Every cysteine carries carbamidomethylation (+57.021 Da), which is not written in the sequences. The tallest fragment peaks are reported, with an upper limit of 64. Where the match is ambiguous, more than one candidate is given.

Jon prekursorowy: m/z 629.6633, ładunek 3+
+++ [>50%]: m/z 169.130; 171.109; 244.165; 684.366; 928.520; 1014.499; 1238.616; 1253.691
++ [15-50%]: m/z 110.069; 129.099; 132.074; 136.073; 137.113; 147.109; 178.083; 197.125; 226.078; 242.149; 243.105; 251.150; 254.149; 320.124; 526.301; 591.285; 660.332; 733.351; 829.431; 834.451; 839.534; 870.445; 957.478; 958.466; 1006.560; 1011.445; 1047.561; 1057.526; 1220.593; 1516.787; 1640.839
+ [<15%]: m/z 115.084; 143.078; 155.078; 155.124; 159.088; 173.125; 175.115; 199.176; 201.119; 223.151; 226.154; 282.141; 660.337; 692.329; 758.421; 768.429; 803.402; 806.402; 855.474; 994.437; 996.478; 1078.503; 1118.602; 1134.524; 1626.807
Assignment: none found
Precursor neutral mass: 1885.968 Da

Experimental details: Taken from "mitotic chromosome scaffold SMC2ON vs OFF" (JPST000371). The sample originates from Gallus gallus. Experimental condition: material: mitotic chromosome scaffold; silac mix: SMC2 on versus SMC2 off. Protease for the digest: trypsin. Mass spectrometer: LTQ Orbitrap Velos.